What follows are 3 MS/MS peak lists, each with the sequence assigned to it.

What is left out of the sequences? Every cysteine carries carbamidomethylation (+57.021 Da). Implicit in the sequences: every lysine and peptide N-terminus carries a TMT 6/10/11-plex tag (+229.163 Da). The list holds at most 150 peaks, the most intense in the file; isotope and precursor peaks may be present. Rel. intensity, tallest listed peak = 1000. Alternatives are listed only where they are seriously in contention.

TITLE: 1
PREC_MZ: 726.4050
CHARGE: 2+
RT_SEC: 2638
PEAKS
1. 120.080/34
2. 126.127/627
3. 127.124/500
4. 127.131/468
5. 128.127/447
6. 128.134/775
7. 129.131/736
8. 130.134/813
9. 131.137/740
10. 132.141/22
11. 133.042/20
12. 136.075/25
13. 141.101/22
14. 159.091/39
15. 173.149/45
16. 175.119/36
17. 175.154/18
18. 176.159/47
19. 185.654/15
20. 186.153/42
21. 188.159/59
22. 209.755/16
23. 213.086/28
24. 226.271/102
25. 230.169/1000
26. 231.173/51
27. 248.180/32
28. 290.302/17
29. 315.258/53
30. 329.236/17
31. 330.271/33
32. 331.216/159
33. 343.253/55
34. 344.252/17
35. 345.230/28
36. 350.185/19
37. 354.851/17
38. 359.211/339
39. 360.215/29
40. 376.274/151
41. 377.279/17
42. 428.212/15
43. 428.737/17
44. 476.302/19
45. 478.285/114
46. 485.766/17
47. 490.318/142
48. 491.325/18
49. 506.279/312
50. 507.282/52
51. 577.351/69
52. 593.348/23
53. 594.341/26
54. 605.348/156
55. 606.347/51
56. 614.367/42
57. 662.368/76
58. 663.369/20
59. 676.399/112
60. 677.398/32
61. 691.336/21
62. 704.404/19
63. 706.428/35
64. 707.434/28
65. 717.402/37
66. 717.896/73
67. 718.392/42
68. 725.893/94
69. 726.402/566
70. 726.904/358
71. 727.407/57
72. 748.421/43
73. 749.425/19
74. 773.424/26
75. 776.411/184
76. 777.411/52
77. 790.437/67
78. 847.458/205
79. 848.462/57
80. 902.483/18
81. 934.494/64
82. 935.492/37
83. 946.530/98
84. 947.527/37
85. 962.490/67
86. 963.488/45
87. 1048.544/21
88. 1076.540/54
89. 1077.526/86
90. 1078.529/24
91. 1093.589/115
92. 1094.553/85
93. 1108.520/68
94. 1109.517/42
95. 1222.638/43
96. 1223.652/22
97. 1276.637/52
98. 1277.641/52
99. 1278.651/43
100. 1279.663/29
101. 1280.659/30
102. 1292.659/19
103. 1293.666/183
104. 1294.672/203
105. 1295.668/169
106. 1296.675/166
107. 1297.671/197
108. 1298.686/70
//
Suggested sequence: EFVGNWNK
How sure: firm, 99%
Molecular formula: C62[13C]8H104N14[15N]2O17
Theoretical neutral mass: 1450.7974 Da
Cleavages seen: 7 of 7
From protein: Lactadherin (MFGE8, Q08431)
Location: 181-188
Protein's organism: Homo sapiens
Residues the ladder does not order: none
Peak assignments:
m/z 120.08: imm. F
m/z 126.13: reporter ion
m/z 127.12: reporter ion
m/z 127.13: reporter ion
m/z 128.13: reporter ion
m/z 128.13: reporter ion
m/z 129.13: reporter ion
m/z 130.13: reporter ion
m/z 131.14: reporter ion
m/z 132.14: reporter ion iso1
m/z 159.09: imm. W
m/z 230.17: intact tag
m/z 231.17: intact tag iso1
m/z 331.22: a1
m/z 359.21: b1
m/z 360.22: b1 iso1
m/z 376.27: y1
m/z 377.28: y1 iso1
m/z 478.29: a2
m/z 490.32: y2
m/z 491.33: y2 iso1
m/z 506.28: b2
m/z 507.28: b2 iso1
m/z 577.35: a3
m/z 605.35: b3
m/z 606.35: b3 iso1
m/z 662.37: b4
m/z 663.37: b4 iso1
m/z 676.40: y3
m/z 677.40: y3 iso1
m/z 717.40: prec-H2O^2+
m/z 717.90: prec-NH3^2+
m/z 718.39: prec-NH3^2+ iso1
m/z 726.40: prec^2+
m/z 726.90: prec^2+ iso1
m/z 727.41: prec^2+ iso2
m/z 748.42: a5
m/z 749.43: a5 iso1
m/z 776.41: b5
m/z 777.41: b5 iso1
m/z 790.44: y4
m/z 847.46: y5
m/z 848.46: y5 iso1
m/z 934.49: a6
m/z 935.49: a6 iso1
m/z 946.53: y6
m/z 947.53: y6 iso1
m/z 962.49: b6
m/z 963.49: b6 iso1
m/z 1048.54: a7
m/z 1076.54: b7
m/z 1093.59: y7

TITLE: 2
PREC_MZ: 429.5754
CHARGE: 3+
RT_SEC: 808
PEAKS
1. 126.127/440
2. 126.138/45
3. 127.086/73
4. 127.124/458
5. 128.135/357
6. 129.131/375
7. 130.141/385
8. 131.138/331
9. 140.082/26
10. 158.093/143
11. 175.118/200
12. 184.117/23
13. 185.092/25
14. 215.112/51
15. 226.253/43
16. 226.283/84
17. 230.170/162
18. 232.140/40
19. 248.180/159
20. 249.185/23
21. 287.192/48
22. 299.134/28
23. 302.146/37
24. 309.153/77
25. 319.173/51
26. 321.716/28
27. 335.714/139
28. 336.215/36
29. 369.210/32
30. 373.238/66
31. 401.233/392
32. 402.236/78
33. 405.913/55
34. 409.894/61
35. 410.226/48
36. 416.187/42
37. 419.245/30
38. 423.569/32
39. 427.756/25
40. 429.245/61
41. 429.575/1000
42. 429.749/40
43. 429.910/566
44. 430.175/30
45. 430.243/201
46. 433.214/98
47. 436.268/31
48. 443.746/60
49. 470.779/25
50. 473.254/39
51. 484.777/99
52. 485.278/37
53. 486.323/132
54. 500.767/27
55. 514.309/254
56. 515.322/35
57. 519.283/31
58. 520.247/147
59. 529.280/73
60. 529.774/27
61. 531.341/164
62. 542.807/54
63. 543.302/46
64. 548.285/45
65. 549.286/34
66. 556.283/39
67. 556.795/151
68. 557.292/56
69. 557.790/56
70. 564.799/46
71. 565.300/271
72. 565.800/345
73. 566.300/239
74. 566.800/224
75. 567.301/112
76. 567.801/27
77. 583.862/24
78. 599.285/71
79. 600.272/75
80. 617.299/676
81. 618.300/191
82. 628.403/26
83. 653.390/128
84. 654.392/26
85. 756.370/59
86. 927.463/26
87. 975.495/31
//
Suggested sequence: GNLRPSNSGR
How sure: firm, 99%
Molecular formula: C49[13C]4H92N19[15N]O17
Theoretical neutral mass: 1285.7054 Da
Cleavages seen: 8 of 9
From protein: E3 ubiquitin-protein ligase listerin (LTN1, O94822)
Location: 11-20
Protein's organism: Homo sapiens
Residues the ladder does not order: L3-R4
Peak assignments:
m/z 126.13: reporter ion
m/z 127.12: reporter ion
m/z 128.14: reporter ion
m/z 129.13: reporter ion
m/z 130.14: reporter ion
m/z 131.14: reporter ion
m/z 158.09: y1-NH3
m/z 175.12: y1
m/z 185.09: internal PS
m/z 215.11: y2-NH3
m/z 230.17: intact tag
m/z 232.14: y2
m/z 287.19: b1
m/z 299.13: internal PSN
m/z 302.15: y3-NH3
m/z 309.15: y6^2+
m/z 319.17: y3
m/z 335.71: b4^2+
m/z 336.22: b4^2+ iso1
m/z 373.24: a2
m/z 401.23: b2
m/z 402.24: b2 iso1
m/z 416.19: y4-NH3
m/z 419.25: b6-NH3^2+
m/z 423.57: prec-H2O^3+
m/z 427.76: b6^2+
m/z 429.58: prec^3+
m/z 429.91: prec^3+ iso1
m/z 430.24: prec^3+ iso2
m/z 433.21: y4
m/z 443.75: y8^2+
m/z 484.78: b7^2+
m/z 485.28: b7^2+ iso1
m/z 486.32: a3
m/z 500.77: y9^2+
m/z 519.28: b8-H2O^2+
m/z 520.25: y5
m/z 548.29: b9-NH3^2+
m/z 599.29: y6-H2O
m/z 600.27: y6-NH3
m/z 617.30: y6
m/z 618.30: y6 iso1
m/z 653.39: b4-NH3
m/z 654.39: b4-NH3 iso1
m/z 756.37: y7-NH3

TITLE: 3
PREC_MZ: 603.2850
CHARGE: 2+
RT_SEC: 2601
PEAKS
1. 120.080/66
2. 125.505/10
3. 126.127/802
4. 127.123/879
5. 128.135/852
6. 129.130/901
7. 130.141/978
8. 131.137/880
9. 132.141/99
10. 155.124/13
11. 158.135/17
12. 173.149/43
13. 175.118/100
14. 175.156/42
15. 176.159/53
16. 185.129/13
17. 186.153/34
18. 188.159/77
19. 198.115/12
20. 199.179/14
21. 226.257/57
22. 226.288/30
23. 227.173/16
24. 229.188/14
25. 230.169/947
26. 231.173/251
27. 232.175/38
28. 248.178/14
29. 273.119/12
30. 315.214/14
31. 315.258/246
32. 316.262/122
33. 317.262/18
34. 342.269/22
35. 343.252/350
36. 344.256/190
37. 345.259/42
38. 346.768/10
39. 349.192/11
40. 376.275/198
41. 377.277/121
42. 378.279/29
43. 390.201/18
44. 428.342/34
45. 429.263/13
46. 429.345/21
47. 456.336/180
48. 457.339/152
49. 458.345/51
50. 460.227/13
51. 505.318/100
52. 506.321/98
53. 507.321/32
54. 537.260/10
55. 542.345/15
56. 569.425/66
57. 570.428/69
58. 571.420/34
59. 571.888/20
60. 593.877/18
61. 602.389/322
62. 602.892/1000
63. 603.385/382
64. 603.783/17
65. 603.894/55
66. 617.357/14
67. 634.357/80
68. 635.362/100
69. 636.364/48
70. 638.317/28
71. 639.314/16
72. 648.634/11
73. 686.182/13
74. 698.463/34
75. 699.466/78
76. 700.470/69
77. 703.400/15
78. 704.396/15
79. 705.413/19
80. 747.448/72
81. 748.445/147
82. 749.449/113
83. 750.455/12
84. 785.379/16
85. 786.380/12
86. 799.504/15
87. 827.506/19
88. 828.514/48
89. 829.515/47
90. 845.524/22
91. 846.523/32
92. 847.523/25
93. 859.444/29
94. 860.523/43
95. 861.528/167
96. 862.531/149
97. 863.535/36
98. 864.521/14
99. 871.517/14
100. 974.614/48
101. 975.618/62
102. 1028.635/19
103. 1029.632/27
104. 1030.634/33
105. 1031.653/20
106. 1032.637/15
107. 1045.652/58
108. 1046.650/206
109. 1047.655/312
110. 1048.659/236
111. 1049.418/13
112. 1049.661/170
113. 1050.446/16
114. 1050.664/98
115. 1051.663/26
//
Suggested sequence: CFTFMDR
How sure: good, 90%
Molecular formula: C50[13C]4H81N12[15N]O14S2
Theoretical neutral mass: 1204.5572 Da
Cleavages seen: 5 of 6
Residues the ladder does not order: M5-D6
Peak assignments:
m/z 120.08: imm. F
m/z 126.13: reporter ion
m/z 127.12: reporter ion
m/z 128.14: reporter ion
m/z 129.13: reporter ion
m/z 130.14: reporter ion
m/z 131.14: reporter ion
m/z 132.14: reporter ion iso1
m/z 175.12: y1
m/z 230.17: intact tag
m/z 231.17: intact tag iso1
m/z 232.18: intact tag iso2
m/z 273.12: y2-NH3
m/z 390.20: b1
m/z 537.26: b2
m/z 638.32: b3
m/z 785.38: b4
m/z 786.38: b4 iso1

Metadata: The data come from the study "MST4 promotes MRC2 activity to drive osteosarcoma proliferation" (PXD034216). The sample analysed here came from Homo sapiens. Conditions of this sample: strain: SaOS-2; material: osteosarcoma cells; tmt mix: MST4 overexpression and empty vector control, three replicates each. Protein digestion was performed with trypsin. Data were collected with HCD fragmentation on Orbitrap Fusion.